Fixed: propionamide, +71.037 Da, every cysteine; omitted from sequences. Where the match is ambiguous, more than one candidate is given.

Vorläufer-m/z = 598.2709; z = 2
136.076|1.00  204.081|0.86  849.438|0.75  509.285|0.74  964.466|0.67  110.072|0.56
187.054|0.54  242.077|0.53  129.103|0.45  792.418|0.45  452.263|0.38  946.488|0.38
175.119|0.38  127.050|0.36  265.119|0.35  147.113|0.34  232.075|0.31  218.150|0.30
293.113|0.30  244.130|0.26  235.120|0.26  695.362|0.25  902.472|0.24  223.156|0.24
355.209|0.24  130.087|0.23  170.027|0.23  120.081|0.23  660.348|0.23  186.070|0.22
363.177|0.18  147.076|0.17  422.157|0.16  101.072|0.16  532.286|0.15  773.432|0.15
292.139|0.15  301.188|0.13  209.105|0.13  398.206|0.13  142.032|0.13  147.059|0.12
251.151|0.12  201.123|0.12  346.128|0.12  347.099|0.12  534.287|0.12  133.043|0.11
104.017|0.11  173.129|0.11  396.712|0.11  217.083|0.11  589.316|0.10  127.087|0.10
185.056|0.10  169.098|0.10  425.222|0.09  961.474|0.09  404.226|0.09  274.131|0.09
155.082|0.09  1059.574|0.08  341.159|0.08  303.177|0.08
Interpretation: GCDGPWGPHAK, 99%
Mass error: +2.7 ppm; Share of listed intensity explained: 49%; Neutral mass: 1194.527 Da; Order not fixed by the main ion series: G1-C2
Peak annotations: {"110.07": "immonium H", "127.09": "int(GP-CO)", "129.10": "y1-H2O", "130.09": "y1-NH3", "147.11": "y1", "155.08": "int(GP)", "201.12": "y2-NH3", "204.08": "a2", "209.11": "int(HA)", "218.15": "y2", "232.08": "b2", "235.12": "int(PH)", "292.14": "int(GPH)", "341.16": "int(GPW)", "347.10": "b3", "355.21": "y3", "363.18": "int(GPHA)", "396.71": "y7²⁺", "425.22": "y8²⁺", "452.26": "y4", "509.29": "y5", "695.36": "y6", "792.42": "y7", "849.44": "y8", "964.47": "y9"}

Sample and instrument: The protease used was trypsin. Analysis was carried out on Q Exactive.